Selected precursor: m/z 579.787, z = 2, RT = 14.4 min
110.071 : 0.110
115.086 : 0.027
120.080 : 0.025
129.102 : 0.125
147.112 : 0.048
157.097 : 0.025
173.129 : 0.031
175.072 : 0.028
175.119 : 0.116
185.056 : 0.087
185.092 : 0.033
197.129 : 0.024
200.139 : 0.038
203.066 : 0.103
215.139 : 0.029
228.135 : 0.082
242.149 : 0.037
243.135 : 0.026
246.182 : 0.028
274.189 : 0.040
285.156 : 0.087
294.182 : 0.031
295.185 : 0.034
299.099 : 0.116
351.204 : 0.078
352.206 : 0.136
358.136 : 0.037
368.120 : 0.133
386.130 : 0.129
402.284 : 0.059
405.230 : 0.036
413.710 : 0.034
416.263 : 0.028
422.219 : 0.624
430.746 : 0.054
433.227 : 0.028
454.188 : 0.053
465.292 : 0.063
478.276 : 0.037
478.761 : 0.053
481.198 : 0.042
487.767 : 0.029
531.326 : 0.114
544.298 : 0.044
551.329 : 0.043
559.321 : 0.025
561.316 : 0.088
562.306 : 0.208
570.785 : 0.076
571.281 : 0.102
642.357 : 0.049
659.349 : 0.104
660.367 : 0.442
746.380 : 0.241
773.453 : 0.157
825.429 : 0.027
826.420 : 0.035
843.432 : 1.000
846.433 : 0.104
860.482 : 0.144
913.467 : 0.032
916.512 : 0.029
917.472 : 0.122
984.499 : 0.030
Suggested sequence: SDIPSNEQIR
Posterior probability: 0.90
Could also be: none in contention
Calculated monoisotopic mass: 1157.5677 Da
Intensity explained: 44%
Bonds covered: 6 of 9
Protein: Glutaminase (glsA, B2UL96)
Organism: Akkermansia muciniphila
Measured neutral mass: 1157.559 Da
Fragment annotation: 157.097: internal-PS-CO, 175.072: a2, 175.119: y1, 185.056: b2-H2O, 185.092: internal-PS, 203.066: b2, 242.149: internal-QI, 413.710: y7-NH3^2+, 416.263: y3, 422.219: y7^2+, 478.761: y8^2+, 570.785: p-H2O^2+, 571.281: p-NH3^2+, 659.349: y5, 746.380: y6, 825.429: y7-H2O, 843.432: y7

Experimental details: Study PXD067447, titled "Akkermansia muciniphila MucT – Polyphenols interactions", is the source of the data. Origin (species): Akkermansia muciniphila ATCC BAA-835. The sample: strain: MucT (ATCC BAA-835); material: cells; medium: basal medium; treatment: vehicle control; time: 12 h. Enzymatic digestion was performed using trypsin. The measurements used Orbitrap Exploris 480 as the mass spectrometer and HCD for fragmentation.